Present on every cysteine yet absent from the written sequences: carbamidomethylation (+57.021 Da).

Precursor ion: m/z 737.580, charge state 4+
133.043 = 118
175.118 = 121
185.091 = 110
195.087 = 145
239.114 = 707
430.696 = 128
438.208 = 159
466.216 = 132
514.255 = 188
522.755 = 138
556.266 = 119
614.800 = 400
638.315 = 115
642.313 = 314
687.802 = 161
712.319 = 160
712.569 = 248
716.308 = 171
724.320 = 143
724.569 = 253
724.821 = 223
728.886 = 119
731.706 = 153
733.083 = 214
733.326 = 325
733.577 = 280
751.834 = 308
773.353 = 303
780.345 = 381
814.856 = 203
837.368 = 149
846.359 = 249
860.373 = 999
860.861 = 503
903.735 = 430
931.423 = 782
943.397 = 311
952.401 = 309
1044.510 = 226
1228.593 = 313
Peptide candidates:
1. THGAAPYRCSLCGAGCPSLASMQAHMR (prob. 99%)
Calculated monoisotopic mass: 2946.2928 Da
Explained intensity: 72%
Cleavages seen: 15 of 26
Precursor neutral mass: 2946.291 Da
Order not fixed by the main ion series: G3-A5, P6-C12, P17-S18, A24-M26
Ion assignments:
133.043	immonium C(cam)
175.118	y1
185.091	int(PS)
195.087	int(HG)
239.114	b2
430.696	y7 2+
438.208	b5
466.216	y8 2+
514.255	y4
522.755	y9 2+
614.800	y11 2+
642.313	y5
687.802	b12 2+
712.319	y26 4+
712.569	y26 4+ M+1
716.308	b13 2+
733.083	precursor-H2O 4+
733.326	precursor-NH3 4+
733.577	precursor-NH3 4+ M+1
751.834	b14 2+
773.353	y6
780.345	b15 2+
837.368	y22 3+
903.735	y25 3+
931.423	y8
943.397	b18-H2O 2+
952.401	b18 2+
1044.510	y9
1228.593	y11

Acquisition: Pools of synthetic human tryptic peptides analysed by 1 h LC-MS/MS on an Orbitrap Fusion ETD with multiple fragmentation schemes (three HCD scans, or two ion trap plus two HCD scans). Sample details: run type: standard. The fragmentation method was HCD. Material: synthetic peptides.